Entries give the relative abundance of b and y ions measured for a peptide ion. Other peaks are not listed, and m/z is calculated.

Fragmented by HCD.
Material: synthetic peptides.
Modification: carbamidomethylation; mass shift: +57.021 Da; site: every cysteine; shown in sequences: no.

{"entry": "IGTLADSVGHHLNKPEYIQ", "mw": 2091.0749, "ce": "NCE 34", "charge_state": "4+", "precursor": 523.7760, "mzs": [147.076,171.113,260.160,272.160,385.245,423.224,476.248,514.279,557.293,571.309,601.320,639.833,641.330,649.319,658.341,660.338,668.344,717.878,761.394,777.414,818.908,835.436,854.426,891.457,910.968,916.968,1004.541,1141.600], "intensities": [100.0,25.0,12.0,28.0,5.0,2.0,2.0,3.0,10.0,8.0,2.0,4.0,3.0,12.0,6.0,3.0,7.0,5.0,9.0,3.0,9.0,2.0,24.0,4.0,3.0,4.0,4.0,5.0], "annotation": ["y1","b2","y2","b3","b4","y3","b10²⁺","b15³⁺","b16³⁺","b6","b12²⁺","y10²⁺","y17³⁺","y5","b7","y18³⁺","y11²⁺","y12²⁺","y13²⁺","y6","y14²⁺","b16²⁺","y15²⁺","y7","y16²⁺","b17²⁺","y8","y9"]}

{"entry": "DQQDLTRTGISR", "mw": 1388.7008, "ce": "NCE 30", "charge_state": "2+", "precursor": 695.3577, "mzs": [175.119,244.093,262.151,372.151,432.257,452.272,487.178,509.786,533.304,573.815,637.844,857.411,1128.564,1215.596], "intensities": [10.0,7.0,2.0,1.0,3.0,30.0,3.0,4.0,5.0,2.0,100.0,2.0,3.0,4.0], "annotation": ["y1","b2","y2","b3","y4","y8²⁺","b4","y9²⁺","y5","y10²⁺","y11²⁺","b7","b10","b11"]}

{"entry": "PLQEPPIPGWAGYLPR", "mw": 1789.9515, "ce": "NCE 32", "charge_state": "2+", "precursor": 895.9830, "mzs": [175.119,211.144,272.172,339.203,385.256,468.245,508.769,565.298,605.341,662.351,676.378,775.435,862.457,919.478,1016.531,1129.615,1226.668,1323.721,1452.763,1580.822], "intensities": [2.0,13.0,4.0,32.0,2.0,26.0,5.0,6.0,3.0,84.0,4.0,7.0,1.0,3.0,64.0,3.0,21.0,100.0,13.0,3.0], "annotation": ["y1","b2","y2","b3","y3","b4","y9²⁺","b5","y5","b6","y6","b7","y7","y8","y9","y10","y11","y12","y13","y14"]}

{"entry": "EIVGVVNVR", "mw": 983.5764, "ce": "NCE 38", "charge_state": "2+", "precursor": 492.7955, "mzs": [175.119,243.134,274.187,388.230,487.299,586.367,643.389,742.457,855.541], "intensities": [16.0,21.0,5.0,13.0,44.0,14.0,100.0,65.0,2.0], "annotation": ["y1","b2","y2","y3","y4","y5","y6","y7","y8"]}

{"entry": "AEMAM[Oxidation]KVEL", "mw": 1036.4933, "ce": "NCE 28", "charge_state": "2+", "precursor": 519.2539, "mzs": [132.102,201.087,261.145,332.127,389.185,403.165,419.214,453.707,488.308,550.200,635.343,678.295,706.380,777.363,837.421,906.406], "intensities": [31.0,100.0,9.0,12.0,4.0,5.0,47.0,9.0,14.0,8.0,26.0,12.0,56.0,36.0,71.0,30.0], "annotation": ["y1","b2","y2","b3","b7²⁺","b4","y7²⁺","b8²⁺","y4","b5","y5","b6","y6","b7","y7","b8"]}

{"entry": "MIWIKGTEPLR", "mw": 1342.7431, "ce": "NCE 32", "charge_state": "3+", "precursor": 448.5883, "mzs": [175.119,193.132,245.132,288.203,385.256,400.735,431.211,457.277,514.298,550.317,606.859,615.346,672.367,800.462,913.547], "intensities": [17.0,5.0,13.0,3.0,44.0,65.0,2.0,16.0,8.0,34.0,9.0,11.0,100.0,85.0,20.0], "annotation": ["y1","y3²⁺","b2","y2","y3","y7²⁺","b3","y8²⁺","y4","y9²⁺","y10²⁺","y5","y6","y7","y8"]}

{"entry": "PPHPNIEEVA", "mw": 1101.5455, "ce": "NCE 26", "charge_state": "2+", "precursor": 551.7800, "mzs": [189.123,328.679,332.172,393.201,457.722,507.256,543.267,656.352,785.394,914.437,1013.505], "intensities": [14.0,2.0,3.0,15.0,68.0,8.0,3.0,8.0,15.0,100.0,7.0], "annotation": ["y2","b6²⁺","b3","b7²⁺","b8²⁺","b9²⁺","b5","b6","b7","b8","b9"]}

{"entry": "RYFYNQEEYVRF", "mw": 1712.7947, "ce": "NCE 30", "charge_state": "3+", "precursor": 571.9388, "mzs": [166.086,320.172,322.187,372.677,421.256,467.240,501.227,584.319,630.303,713.362,744.346,842.404,872.405,970.463,1001.448], "intensities": [27.0,14.0,26.0,12.0,24.0,100.0,8.0,61.0,68.0,87.0,39.0,53.0,27.0,10.0,8.0], "annotation": ["y1","b2","y2","b5²⁺","y3","b3","b7²⁺","y4","b4","y5","b5","y6","b6","y7","b7"]}

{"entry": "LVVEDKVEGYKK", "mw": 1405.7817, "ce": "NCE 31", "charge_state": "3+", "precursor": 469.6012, "mzs": [147.113,213.160,275.208,426.253,438.271,483.766,495.293,548.288,597.822,624.335,647.356,723.404,851.499,966.525,1095.568], "intensities": [15.0,26.0,5.0,5.0,1.0,17.0,8.0,18.0,100.0,9.0,21.0,9.0,3.0,9.0,4.0], "annotation": ["y1","b2","y2","y7²⁺","y3","y8²⁺","y4","y9²⁺","y10²⁺","y5","y11²⁺","y6","y7","y8","y9"]}

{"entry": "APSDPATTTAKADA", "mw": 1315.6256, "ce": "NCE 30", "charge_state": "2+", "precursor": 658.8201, "mzs": [169.097,256.129,371.156,468.209,473.746,475.251,521.264,614.296,623.302,842.389,849.431,946.484,1061.511,1148.543], "intensities": [28.2,15.5,100.0,4.2,26.8,9.9,7.0,18.3,69.0,9.9,9.9,95.8,12.7,28.2], "annotation": ["b2","b3","b4","b5","y10²⁺","y5","b11²⁺","b13²⁺","y13²⁺","b9","y9","y10","y11","y12"]}

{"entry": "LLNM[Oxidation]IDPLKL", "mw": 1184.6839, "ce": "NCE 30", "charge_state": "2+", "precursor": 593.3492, "mzs": [132.102,227.175,260.197,341.218,373.281,423.244,470.334,480.265,488.254,527.802,536.807,585.361,601.338,698.445,716.365,813.417,845.480,926.502,959.523,1054.597,1072.607], "intensities": [16.0,48.0,66.0,22.0,5.0,4.0,100.0,28.0,28.0,3.0,17.0,31.0,6.0,26.0,25.0,13.0,23.0,24.0,91.0,2.0,14.0], "annotation": ["y1","b2","y2","b3","y3","y7²⁺","y4","y8²⁺","b4","b9²⁺","y9²⁺","y5","b5","y6","b6","b7","y7","b8","y8","b9","y9"]}